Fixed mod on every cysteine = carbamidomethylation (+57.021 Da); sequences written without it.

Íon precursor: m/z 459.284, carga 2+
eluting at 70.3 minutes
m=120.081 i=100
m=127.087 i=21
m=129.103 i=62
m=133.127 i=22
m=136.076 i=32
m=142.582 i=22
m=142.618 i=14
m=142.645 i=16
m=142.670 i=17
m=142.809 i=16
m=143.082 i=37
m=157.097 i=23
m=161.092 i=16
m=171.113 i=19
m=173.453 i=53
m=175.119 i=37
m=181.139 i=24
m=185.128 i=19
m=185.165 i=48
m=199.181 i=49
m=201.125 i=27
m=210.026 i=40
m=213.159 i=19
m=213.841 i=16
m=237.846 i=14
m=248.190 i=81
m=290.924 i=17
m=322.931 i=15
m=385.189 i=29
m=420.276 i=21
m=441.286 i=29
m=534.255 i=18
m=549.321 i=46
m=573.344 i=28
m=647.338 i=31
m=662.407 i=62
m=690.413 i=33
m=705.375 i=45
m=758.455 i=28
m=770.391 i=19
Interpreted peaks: y2 +PK(+4.03) at 248.190, y4 +TA at 420.276, y5 +E at 549.321, y6 +L at 662.407, b2 +AA at 143.082, y1-H2O at 133.127, y7-NH3 at 758.455
Ranking:
- AAILETAPK(+4.03), confident
Theoretical neutral mass: 916.5531 Da; Measured neutral mass: 916.553 Da; Residues the ladder does not order: T6-A7, P8-K9

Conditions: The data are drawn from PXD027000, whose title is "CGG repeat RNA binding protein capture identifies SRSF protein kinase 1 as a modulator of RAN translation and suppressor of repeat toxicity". Taxon: Homo sapiens. The digestion used trypsin. Recorded with HCD fragmentation (instrument: Orbitrap Fusion).